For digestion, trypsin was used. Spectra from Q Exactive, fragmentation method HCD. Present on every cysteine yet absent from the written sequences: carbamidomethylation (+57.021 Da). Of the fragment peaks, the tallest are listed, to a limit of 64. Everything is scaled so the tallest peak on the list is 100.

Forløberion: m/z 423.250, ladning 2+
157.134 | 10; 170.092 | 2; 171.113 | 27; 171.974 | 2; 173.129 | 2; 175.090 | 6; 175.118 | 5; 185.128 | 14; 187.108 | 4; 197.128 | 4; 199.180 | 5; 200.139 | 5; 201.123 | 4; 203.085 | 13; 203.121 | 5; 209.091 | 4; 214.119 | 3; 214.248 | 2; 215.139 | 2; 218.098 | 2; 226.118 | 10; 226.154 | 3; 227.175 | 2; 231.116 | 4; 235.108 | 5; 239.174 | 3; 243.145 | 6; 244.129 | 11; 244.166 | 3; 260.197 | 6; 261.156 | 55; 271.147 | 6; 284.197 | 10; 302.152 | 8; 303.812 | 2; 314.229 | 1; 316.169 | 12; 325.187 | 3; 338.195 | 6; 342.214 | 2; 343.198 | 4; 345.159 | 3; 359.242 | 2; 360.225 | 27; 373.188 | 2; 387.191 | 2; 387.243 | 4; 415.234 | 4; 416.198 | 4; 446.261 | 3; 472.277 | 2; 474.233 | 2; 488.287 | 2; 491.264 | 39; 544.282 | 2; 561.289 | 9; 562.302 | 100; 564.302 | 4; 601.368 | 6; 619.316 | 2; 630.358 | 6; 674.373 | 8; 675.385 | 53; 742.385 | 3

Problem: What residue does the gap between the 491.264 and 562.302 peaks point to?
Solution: The gap is 71.038, which matches alanine (A), residue mass 71.037.

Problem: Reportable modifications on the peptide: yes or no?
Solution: No, there is none to report.

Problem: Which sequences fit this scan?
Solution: GLIAMVNK (firm)

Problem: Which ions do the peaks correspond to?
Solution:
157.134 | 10 IA-CO internal; 170.092 | 2 ?; 171.113 | 27 b(2)+; 171.974 | 2 ?; 173.129 | 2 ?; 175.090 | 6 AM-CO internal; 175.118 | 5 ?; 185.128 | 14 IA internal; 187.108 | 4 ?; 197.128 | 4 ?; 199.180 | 5 LI-CO internal; 200.139 | 5 ?; 201.123 | 4 ?; 203.085 | 13 AM internal; 203.121 | 5 MV-CO internal; 209.091 | 4 ?; 214.119 | 3 VN internal; 214.248 | 2 ?; 215.139 | 2 ?; 218.098 | 2 ?; 226.118 | 10 ?; 226.154 | 3 ?; 227.175 | 2 LI internal; 231.116 | 4 MV internal; 235.108 | 5 ?; 239.174 | 3 ?; 243.145 | 6 y(2)-H2O+; 244.129 | 11 y(2)-NH3+; 244.166 | 3 ?; 260.197 | 6 ?; 261.156 | 55 y(2)+; 271.147 | 6 ?; 284.197 | 10 b(3)+; 302.152 | 8 AMV internal; 303.812 | 2 ?; 314.229 | 1 ?; 316.169 | 12 IAM internal; 325.187 | 3 ?; 338.195 | 6 y(6)++; 342.214 | 2 y(3)-H2O+; 343.198 | 4 y(3)-NH3+; 345.159 | 3 MVN internal; 359.242 | 2 ?; 360.225 | 27 y(3)+; 373.188 | 2 ?; 387.191 | 2 ?; 387.243 | 4 ?; 415.234 | 4 IAMV internal; 416.198 | 4 AMVN internal; 446.261 | 3 ?; 472.277 | 2 ?; 474.233 | 2 y(4)-NH3+; 488.287 | 2 ?; 491.264 | 39 y(4)+; 544.282 | 2 ?; 561.289 | 9 ?; 562.302 | 100 y(5)+; 564.302 | 4 ?; 601.368 | 6 ?; 619.316 | 2 ?; 630.358 | 6 ?; 674.373 | 8 ?; 675.385 | 53 y(6)+; 742.385 | 3 ?

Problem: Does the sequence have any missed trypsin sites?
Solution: Count: 0.

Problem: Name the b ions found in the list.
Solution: b2 and b3.

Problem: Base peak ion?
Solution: m/z 562.302 is identified as y(5)+, representing the last 5 residues (AMVNK), charge 1+.